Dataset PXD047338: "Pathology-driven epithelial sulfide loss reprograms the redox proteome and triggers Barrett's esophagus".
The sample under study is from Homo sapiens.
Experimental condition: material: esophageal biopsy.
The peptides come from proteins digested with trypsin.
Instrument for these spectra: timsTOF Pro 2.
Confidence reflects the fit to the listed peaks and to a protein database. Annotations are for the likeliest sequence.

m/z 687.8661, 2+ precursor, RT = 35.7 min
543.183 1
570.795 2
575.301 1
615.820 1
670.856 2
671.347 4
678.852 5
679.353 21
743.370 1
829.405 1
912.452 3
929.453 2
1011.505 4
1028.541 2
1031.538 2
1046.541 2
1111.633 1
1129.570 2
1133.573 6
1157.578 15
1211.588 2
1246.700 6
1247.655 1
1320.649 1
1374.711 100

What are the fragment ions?
575.301 (y5), 1046.541 (y9), 1133.573 (y10), 929.453 (b8), 1028.541 (b9), 1157.578 (b10), 829.405 (y7-NH3), 912.452 (b8-NH3), 1011.505 (b9-NH3), 1211.588 (b11-NH3), 678.852 (p-H2O^2), 679.353 (p-NH3^2), 1374.711 (p)

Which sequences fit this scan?
QISSLRDEVEAK
P(correct): 99%

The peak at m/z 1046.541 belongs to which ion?
That's y9 at m/z 1046.541, in other words the last 9 residues (SLRDEVEAK), charge 1+.

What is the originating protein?
Kinesin-1 heavy chain (KIF5B, P33176), residues 715 to 726.

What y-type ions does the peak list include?
y5, y9 and y10.